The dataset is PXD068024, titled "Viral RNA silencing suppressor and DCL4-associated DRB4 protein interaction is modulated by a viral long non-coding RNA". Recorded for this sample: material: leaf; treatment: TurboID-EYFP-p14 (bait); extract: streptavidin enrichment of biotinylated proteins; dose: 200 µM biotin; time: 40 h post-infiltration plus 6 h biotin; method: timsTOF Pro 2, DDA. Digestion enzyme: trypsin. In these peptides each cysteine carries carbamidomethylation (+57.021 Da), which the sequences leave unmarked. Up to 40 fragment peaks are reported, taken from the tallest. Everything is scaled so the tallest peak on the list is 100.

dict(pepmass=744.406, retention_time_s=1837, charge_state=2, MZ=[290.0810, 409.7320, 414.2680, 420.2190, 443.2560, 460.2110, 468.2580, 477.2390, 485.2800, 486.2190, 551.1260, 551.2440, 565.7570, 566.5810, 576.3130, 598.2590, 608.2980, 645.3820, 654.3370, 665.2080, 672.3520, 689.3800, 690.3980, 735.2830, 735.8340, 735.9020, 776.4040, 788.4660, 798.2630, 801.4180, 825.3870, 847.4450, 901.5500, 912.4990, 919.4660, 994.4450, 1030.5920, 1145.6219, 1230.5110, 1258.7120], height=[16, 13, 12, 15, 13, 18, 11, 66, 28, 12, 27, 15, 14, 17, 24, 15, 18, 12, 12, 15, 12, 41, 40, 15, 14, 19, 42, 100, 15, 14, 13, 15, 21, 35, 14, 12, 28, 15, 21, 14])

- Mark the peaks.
  y4 = 420.2190, y5 = 477.2390, internal QIDE = 486.2190, y6 = 576.3130, parent-NH3++ = 735.9020, y8 = 788.4660, y9 = 901.5500, b8 = 912.4990, y10 = 1030.5920, y11 = 1145.6219, y12 = 1258.7120

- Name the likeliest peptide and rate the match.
  TQIDEIVLVGGSTR 0.99